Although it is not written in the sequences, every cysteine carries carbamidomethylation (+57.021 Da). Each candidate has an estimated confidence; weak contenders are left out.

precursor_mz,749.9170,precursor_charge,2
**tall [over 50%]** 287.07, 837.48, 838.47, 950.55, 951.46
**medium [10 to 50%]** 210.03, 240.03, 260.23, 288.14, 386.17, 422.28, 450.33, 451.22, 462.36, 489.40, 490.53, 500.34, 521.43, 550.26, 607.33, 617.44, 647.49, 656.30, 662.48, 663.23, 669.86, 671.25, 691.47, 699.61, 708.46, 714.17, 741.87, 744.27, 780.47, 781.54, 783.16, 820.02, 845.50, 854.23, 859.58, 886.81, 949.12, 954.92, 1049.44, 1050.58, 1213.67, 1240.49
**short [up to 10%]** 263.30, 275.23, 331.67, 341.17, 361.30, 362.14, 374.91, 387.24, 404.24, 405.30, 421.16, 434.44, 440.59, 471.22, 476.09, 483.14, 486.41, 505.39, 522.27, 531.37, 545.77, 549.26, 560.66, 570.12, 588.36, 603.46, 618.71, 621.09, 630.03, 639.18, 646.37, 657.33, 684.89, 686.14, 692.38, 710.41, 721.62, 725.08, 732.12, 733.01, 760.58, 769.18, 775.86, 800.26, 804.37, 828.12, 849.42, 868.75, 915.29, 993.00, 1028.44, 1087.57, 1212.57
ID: TGQYVLGYKQTLK
Match confidence: 99%
Alternatives: none found
Mods: none
Error: +0.2 ppm
Intensity explained: 25%
Cleavages seen: 10 of 12
From protein: Large ribosomal subunit protein eL30 (rpl-30, Q9XWS4)
Position in protein: 26-38
Species: Caenorhabditis elegans
Precursor neutral mass: 1497.819 Da
Order taken from the database: G2-Q3, L12-K13
Identified fragments: 260.23 is y2+, 287.07 is b3+, 361.30 is y3+, 422.28 is a4+, 450.33 is b4+, 489.40 is y4+, 531.37 is b5-H2O+, 549.26 is b5+, 617.44 is y5+, 662.48 is b6+, 699.61 is y12++, 780.47 is y6+, 837.48 is y7+, 950.55 is y8+, 1049.44 is y9+, 1212.57 is y10+

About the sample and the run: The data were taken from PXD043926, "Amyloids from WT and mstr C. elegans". The sample material stems from Caenorhabditis elegans. Recorded for this sample: strain: N2; genotype: wild type; material: whole worms; time: young adult; extract: amyloid enrichment (water-recovered, NaCl-precipitated insoluble fraction). Digested with trypsin. MS2 spectra: HCD, acquired on Orbitrap Fusion Lumos. Fragment masses are of low resolution, good to about 0.5 m/z.